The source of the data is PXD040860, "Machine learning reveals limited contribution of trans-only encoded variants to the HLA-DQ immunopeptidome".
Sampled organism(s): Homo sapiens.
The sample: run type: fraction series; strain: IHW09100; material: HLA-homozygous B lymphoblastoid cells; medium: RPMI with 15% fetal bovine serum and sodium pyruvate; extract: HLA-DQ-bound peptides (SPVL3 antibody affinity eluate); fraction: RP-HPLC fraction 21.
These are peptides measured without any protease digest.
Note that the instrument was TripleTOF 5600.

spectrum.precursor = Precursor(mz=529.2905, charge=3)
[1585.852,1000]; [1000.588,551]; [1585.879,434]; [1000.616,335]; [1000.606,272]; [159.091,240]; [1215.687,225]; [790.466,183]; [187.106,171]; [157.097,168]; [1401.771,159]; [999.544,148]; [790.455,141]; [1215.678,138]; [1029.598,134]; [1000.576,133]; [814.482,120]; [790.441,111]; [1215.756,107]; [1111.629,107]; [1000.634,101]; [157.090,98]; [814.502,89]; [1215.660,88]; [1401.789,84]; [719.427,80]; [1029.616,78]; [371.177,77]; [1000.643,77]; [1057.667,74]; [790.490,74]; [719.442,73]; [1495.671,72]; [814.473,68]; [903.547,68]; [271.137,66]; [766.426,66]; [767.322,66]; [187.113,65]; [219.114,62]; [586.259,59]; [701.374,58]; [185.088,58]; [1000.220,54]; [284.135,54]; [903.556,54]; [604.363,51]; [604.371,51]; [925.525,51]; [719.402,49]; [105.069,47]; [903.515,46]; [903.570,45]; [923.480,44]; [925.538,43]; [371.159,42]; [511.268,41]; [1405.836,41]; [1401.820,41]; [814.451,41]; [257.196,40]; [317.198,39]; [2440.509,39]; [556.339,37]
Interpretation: SPWSQPLAFRTKPA
Confidence: secure, 99%
Cleavages seen: 7 of 13
Assigned peaks: {"187.106": "y2 +PA", "719.427": "y6", "790.455": "y7 +A", "903.547": "y8 +L", "1000.588": "y9 +P", "1215.687": "y11 +SQ", "1401.771": "y12 +W", "701.374": "y12^2", "185.088": "b2 +SP", "371.177": "b3 +W", "586.259": "b5 +SQ", "1111.629": "y10-NH3", "157.097": "a2", "1585.852": "precursor", "159.091": "immonium W"}